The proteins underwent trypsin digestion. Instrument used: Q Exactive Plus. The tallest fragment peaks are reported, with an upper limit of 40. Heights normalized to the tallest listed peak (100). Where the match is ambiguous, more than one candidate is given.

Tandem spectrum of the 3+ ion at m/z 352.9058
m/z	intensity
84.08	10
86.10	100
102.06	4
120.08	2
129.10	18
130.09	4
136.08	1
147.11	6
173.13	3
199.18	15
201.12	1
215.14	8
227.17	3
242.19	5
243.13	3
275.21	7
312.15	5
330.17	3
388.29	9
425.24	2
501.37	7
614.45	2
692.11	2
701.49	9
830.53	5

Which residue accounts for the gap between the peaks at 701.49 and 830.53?
Gap: 129.04 | Match: glutamate (E) | Residue mass: 129.04

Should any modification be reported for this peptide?
No, none to report.

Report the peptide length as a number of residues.
9 residues.

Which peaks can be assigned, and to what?
84.08: imm K-17
86.10: imm L/I
102.06: imm E
129.10: y1-18
130.09: y1-17
147.11: y1
173.13: internal SL-28
199.18: a2
201.12: internal SL
215.14: internal LE-28
227.17: b2
242.19: internal LK
243.13: internal LE
275.21: y2
312.15: internal LES-18
330.17: internal LES
388.29: y3
425.24: b4-18
501.37: y4
614.45: y5
701.49: y6
830.53: y7

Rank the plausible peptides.
LLESLILKK 95%

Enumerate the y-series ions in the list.
y1, y2, y3, y4, y5, y6 and y7.